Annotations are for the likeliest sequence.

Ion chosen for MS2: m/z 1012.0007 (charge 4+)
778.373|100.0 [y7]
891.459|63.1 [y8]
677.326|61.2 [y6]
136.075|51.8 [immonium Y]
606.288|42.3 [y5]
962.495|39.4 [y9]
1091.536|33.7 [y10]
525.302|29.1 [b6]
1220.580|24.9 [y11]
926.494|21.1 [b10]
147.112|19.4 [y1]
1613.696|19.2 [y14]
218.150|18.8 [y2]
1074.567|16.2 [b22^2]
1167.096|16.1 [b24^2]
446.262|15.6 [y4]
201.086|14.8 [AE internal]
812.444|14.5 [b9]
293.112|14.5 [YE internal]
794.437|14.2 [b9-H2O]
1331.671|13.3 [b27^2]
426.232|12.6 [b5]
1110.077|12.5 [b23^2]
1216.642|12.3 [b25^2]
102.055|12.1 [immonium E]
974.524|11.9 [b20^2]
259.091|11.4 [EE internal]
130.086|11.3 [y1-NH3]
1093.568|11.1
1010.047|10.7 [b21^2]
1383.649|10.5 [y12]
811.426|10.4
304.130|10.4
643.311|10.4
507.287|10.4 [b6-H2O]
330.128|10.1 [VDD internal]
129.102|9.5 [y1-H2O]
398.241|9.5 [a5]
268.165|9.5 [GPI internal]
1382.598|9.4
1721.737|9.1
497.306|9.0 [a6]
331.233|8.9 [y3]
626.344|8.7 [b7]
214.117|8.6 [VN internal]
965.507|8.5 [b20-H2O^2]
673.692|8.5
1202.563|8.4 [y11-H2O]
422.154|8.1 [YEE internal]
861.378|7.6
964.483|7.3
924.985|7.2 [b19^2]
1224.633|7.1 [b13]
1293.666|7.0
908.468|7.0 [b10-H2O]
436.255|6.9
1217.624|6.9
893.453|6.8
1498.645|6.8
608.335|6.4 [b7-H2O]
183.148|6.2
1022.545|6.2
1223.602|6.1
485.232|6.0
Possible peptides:
1. ASGPIVTSVNPSNNKPIATVAEANVDDYEEALTAC(+57.02)DLAK 0.99
Modified residues: carbamidomethylation on C35
Theoretical neutral mass: 4043.9634 Da
Error: +2.6 ppm
Cleavages seen: 25 of 38
Protein match: aldehyde dehydrogenase (NAD(+)) (AXG93_2782s1170, A0A176WSL2)
Protein positions: 33-71
Order not fixed by the main ion series: A1-I5, S8-V9, P11-N13, N14-T19

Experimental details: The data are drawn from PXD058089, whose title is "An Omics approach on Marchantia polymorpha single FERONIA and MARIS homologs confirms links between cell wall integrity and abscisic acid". The specimen is from Marchantia polymorpha. Conditions of this sample: run type: fraction series; material: thallus with rhizoids; pooled conditions: Tak-1, Tak-2, Mpfer-1, Mpmri-1; extract: strong cation exchange fractionation; fraction: SCX fraction 6. The sample was digested using trypsin. The spectra come from Q Exactive Plus, and fragmentation was by HCD.